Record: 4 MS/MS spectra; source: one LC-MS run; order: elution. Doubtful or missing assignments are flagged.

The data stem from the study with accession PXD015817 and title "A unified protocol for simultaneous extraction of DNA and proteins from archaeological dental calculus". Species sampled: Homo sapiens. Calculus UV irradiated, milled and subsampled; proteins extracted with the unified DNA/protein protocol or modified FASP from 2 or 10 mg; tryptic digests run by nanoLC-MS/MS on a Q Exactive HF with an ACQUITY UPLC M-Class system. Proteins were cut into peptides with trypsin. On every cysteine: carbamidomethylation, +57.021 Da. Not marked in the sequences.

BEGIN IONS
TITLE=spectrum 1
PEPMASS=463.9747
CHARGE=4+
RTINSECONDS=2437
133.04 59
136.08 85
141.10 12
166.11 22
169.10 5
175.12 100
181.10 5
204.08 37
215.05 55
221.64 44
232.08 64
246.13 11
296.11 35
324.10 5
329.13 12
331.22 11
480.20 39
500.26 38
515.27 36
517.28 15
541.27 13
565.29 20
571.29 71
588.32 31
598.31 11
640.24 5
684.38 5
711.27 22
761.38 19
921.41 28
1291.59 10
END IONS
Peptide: unassigned

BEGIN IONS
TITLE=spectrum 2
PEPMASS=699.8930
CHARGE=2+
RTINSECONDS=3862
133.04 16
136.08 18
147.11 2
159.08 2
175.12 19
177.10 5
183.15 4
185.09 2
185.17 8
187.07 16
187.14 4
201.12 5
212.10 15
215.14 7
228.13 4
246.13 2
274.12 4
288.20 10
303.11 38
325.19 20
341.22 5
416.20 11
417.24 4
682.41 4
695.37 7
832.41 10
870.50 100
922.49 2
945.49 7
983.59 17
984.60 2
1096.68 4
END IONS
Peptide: AACLLPKLDELR 0.99
Identified fragments: Imm-C(cam) 133.04, y1 175.12, int. CL-CO 246.13, int. CL 274.12, y2 288.20, b3 303.11, b4 416.20, y3 417.24, y7 870.50, y8 983.59

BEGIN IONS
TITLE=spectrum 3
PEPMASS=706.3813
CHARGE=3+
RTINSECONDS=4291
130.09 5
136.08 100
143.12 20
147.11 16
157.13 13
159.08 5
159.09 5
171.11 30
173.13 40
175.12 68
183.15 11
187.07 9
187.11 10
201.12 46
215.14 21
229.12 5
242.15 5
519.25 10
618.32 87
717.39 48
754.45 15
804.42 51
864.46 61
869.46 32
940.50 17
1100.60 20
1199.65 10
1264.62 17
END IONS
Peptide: unidentified

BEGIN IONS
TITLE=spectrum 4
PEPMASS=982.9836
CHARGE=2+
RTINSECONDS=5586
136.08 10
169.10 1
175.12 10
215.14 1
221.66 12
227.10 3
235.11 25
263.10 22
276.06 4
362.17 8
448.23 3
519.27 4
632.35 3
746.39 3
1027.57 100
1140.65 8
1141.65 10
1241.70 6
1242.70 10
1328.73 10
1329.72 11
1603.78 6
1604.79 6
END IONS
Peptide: none found